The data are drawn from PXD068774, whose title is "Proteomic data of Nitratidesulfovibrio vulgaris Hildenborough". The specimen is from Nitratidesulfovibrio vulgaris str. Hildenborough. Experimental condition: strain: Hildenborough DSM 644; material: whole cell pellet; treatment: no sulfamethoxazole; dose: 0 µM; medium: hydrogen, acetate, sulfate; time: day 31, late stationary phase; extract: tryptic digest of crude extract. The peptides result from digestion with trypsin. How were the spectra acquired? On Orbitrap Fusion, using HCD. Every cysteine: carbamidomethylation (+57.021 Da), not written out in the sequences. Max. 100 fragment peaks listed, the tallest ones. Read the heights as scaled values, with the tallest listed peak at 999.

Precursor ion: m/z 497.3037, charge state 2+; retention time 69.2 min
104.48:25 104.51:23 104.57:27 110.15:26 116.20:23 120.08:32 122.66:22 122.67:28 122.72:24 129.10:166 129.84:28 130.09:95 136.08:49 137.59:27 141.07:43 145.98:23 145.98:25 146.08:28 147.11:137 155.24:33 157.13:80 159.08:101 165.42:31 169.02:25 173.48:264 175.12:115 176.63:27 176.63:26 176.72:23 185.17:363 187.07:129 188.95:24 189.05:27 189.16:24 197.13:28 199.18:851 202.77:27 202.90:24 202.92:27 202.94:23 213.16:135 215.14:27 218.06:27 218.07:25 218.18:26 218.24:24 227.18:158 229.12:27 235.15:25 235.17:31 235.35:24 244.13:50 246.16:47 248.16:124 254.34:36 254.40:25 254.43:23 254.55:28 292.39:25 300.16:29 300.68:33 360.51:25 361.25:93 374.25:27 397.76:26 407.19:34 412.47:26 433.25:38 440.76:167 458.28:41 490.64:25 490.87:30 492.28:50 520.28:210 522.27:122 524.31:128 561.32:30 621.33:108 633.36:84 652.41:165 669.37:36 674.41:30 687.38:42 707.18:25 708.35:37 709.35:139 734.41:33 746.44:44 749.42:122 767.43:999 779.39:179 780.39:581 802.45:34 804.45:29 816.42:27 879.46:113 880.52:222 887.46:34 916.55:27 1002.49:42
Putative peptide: LIDKYLTK
Estimated confidence: firm
Next best: none found
Modifications: none | Intensity explained: 48% | Bond coverage: 7 of 7 | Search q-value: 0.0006 | Source protein: ATP synthase subunit b (atpF, Q72E00) | Residues: 165-172 | Protein's organism: Nitratidesulfovibrio vulgaris | Order not shown by the fragments: none
Fragment assignments:
- 129.10: y1-H2O
- 130.09: y1-NH3
- 136.08: imm. Y
- 147.11: y1
- 197.13: internal LT-H2O
- 199.18: a2
- 215.14: internal LT
- 227.18: b2
- 229.12: internal ID
- 244.13: internal DK
- 248.16: y2
- 361.25: y3
- 407.19: internal DKY
- 440.76: y7(2+)
- 520.28: internal IDKY
- 524.31: y4
- 633.36: b5
- 652.41: y5
- 746.44: b6
- 749.42: y6-H2O
- 767.43: y6
- 880.52: y7